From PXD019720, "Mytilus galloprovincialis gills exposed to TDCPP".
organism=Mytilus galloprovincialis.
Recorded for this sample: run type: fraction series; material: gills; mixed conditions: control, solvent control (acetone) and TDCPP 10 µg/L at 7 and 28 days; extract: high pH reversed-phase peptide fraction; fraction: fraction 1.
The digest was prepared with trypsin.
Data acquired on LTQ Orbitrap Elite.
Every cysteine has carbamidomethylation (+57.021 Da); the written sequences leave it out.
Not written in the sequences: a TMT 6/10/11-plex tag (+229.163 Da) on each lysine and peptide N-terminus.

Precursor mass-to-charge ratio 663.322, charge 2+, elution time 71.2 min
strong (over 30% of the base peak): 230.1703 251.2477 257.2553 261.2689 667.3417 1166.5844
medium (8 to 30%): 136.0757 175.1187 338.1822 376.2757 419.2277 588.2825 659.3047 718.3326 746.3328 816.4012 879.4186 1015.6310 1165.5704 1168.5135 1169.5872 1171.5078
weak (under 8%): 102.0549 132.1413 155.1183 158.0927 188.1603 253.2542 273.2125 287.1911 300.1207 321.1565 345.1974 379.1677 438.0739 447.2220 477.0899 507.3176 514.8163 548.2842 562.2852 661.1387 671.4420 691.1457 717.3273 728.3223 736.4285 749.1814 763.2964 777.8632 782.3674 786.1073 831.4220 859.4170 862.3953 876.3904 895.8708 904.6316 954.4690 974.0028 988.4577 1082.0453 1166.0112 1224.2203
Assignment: GCPN(+0.98)SLEYR
Conf.: 0.99
Elemental formula: C53[13C]4H89N14[15N]O19S
Explained intensity: 32%
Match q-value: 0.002
Taxon: Mytilus galloprovincialis
What each peak is:
  102.0549 imm E
  136.0757 imm Y
  158.0927 y1-NH3
  175.1187 y1
  230.1703 whole tag
  287.1911 b1
  300.1207 PN(+0.98)S internal
  321.1565 y2-NH3
  338.1822 y2
  419.2277 a2
  447.2220 b2
  659.3047 b4
  667.3417 y5
  728.3223 b5-H2O
  746.3328 b5
  782.3674 y6
  831.4220 a6
  859.4170 b6
  862.3953 y7-NH3
  879.4186 y7
  988.4577 b7